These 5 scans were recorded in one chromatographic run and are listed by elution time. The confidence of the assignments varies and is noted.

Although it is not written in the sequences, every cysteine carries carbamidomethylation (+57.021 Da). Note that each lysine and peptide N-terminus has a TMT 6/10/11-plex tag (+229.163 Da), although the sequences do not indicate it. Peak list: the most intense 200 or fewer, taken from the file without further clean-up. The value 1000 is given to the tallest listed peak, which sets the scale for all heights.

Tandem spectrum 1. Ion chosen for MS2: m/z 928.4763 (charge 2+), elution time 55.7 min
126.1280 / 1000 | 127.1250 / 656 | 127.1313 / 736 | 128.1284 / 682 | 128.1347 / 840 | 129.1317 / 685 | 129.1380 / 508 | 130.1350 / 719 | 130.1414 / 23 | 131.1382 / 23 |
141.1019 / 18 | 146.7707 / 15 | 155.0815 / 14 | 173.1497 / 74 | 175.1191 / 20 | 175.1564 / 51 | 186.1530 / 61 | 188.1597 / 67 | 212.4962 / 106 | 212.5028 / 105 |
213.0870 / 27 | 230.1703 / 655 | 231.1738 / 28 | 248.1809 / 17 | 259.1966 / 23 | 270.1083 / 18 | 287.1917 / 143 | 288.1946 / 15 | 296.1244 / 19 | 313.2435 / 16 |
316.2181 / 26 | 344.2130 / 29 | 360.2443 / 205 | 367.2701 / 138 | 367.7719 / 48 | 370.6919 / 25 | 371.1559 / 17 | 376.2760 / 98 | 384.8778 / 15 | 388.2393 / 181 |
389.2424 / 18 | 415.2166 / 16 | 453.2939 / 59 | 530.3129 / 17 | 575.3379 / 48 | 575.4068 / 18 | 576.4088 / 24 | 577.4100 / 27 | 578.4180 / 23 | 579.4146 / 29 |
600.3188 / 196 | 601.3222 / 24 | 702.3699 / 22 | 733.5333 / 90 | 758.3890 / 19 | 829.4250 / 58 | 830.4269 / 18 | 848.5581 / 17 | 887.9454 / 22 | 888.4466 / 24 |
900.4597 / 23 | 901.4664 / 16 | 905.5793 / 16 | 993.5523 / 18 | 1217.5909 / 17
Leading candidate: none found

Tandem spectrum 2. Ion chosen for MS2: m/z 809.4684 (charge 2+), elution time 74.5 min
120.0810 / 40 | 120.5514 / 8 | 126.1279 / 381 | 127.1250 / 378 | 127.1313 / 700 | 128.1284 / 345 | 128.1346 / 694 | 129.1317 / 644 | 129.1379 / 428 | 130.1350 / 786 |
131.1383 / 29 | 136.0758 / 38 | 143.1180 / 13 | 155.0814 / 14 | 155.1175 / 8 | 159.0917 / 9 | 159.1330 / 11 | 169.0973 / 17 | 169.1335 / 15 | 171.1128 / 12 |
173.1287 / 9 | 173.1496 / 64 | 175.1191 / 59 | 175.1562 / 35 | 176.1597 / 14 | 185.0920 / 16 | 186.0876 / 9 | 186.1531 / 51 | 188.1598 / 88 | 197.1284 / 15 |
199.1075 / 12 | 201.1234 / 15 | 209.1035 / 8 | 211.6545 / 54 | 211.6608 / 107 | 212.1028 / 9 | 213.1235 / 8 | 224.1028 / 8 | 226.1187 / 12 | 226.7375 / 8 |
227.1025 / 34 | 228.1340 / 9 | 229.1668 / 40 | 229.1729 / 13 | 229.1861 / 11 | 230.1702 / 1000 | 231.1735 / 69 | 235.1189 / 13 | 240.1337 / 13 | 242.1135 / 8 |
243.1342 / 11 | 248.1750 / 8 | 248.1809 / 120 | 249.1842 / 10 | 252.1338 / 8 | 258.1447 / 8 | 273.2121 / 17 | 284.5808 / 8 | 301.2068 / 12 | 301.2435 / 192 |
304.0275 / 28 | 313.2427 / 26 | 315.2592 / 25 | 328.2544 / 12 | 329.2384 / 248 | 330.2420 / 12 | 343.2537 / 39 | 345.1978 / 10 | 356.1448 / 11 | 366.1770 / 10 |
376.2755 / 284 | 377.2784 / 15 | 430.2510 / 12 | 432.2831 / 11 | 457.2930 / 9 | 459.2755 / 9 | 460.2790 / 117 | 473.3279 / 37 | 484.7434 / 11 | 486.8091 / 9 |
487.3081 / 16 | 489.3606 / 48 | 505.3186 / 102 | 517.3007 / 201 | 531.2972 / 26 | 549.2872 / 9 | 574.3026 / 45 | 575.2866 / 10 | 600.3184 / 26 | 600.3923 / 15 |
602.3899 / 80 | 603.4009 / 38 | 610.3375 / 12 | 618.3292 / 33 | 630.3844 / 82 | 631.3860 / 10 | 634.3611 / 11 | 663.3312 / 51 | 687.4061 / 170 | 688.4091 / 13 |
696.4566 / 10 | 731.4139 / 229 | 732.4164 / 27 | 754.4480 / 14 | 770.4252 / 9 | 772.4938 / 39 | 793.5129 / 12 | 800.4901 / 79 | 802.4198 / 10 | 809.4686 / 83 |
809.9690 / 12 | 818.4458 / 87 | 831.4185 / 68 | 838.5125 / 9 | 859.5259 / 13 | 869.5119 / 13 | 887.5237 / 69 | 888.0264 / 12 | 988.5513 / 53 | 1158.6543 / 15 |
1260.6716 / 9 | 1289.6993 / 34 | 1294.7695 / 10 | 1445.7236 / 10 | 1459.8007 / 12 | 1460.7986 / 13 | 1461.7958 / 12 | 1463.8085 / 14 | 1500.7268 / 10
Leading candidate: VMGLGLSPEEK
Estimated probability: 0.99
Close rivals: none close
Elemental formula: C66[13C]8H126N14[15N]2O21S; Error: +0.6 ppm
Annotation:
whole tag	230.1702
tag reporter	130.1350
tag reporter	127.1313
tag reporter	128.1346
tag reporter	129.1317
tag reporter	129.1379
tag reporter	126.1279
tag reporter	127.1250
tag reporter	128.1284
y1	376.2755
b1	329.2384
y4	731.4139
b3	517.3007
a1	301.2435
b5	687.4061
b2	460.2790
y2	505.3186
y5	818.4458
parent²⁺	809.4686
b4	630.3844
a4	602.3899
b6	800.4901
b7	887.5237
whole tag M+1	231.1735
y7	988.5513
a6	772.4938
internal PE	227.1025
y10	1289.6993
tag reporter	131.1383
y4 M+1	732.4164
internal SP	185.0920
y2-H2O	487.3081
internal LS	201.1234
y1 M+1	377.2784
y9	1158.6543
internal GLS-H2O	240.1337
b5 M+1	688.4091
a7	859.5259
b7-H2O	869.5119
internal GL-CO	143.1180
internal GL	171.1128
parent²⁺ M+1	809.9690
internal PE-CO	199.1075
b1 M+1	330.2420
internal PEE	356.1448
a2	432.2831
y3	634.3611
b4 M+1	631.3860
internal LS-CO	173.1287
internal GLG	228.1340
internal GLS	258.1447

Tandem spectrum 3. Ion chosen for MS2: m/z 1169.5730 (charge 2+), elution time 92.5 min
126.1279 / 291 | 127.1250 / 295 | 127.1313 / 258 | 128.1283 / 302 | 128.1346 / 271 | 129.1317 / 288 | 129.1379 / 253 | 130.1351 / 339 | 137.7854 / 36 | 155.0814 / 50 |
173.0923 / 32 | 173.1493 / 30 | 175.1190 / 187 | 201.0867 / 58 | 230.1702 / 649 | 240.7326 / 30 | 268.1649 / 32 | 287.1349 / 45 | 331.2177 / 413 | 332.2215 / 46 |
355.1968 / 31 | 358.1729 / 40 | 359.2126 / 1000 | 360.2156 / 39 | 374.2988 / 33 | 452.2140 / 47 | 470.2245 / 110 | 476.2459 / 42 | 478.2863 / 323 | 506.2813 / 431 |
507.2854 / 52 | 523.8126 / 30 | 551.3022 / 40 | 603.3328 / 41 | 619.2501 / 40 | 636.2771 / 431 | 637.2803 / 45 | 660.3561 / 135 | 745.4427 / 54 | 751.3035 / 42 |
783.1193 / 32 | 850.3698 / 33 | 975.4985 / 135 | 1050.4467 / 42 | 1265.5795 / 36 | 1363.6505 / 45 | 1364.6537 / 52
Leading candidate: EFPGLSDVTIAEVDCTAER
Estimated probability: 0.99
Close rivals: none close
Elemental formula: C97[13C]4H161N24[15N]O36S; Error: -2.0 ppm
Annotation:
b1	359.2126
whole tag	230.1702
y5	636.2771
b2	506.2813
a1	331.2177
tag reporter	130.1351
a2	478.2863
tag reporter	128.1283
tag reporter	127.1250
tag reporter	126.1279
tag reporter	129.1317
tag reporter	128.1346
tag reporter	127.1313
tag reporter	129.1379
y1	175.1190
b7	975.4985
b4	660.3561
internal PGLSD	470.2245
internal AE	201.0867
b2 M+1	507.2854
y12 M+1	1364.6537
internal PG	155.0814
a1 M+1	332.2215
y2-NH3	287.1349
y12	1363.6505
y5 M+1	637.2803
y6	751.3035
y9	1050.4467
y4	476.2459
b3	603.3328
y5-NH3	619.2501
y3-NH3	358.1729
b1 M+1	360.2156
y7	850.3698
internal PGL	268.1649
internal TA	173.0923
internal PGLS	355.1968

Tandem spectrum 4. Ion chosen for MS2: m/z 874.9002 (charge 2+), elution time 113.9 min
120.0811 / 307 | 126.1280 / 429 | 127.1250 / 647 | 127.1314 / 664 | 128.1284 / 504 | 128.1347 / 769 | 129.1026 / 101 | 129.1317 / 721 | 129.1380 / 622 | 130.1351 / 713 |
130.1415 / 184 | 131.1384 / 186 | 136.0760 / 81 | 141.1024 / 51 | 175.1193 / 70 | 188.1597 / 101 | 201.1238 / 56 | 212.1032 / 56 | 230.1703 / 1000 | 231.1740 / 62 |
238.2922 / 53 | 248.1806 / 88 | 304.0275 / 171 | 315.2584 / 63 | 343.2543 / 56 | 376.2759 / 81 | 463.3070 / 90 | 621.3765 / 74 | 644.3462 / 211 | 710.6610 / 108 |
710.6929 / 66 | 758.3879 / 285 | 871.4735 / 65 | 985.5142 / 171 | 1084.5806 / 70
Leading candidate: unassigned

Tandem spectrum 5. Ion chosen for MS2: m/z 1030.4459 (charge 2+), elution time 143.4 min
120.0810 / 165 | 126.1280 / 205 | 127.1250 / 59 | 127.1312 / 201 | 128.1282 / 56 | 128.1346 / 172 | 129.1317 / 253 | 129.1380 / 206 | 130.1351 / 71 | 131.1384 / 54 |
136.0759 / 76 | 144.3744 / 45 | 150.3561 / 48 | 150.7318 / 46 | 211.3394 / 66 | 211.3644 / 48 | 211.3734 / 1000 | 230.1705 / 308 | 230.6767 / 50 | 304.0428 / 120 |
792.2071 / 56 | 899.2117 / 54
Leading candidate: unassigned

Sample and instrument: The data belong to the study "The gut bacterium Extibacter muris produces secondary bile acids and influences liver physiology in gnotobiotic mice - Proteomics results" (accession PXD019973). Biological source: Mus musculus. The digest was prepared with trypsin. Instrument: Q Exactive HF.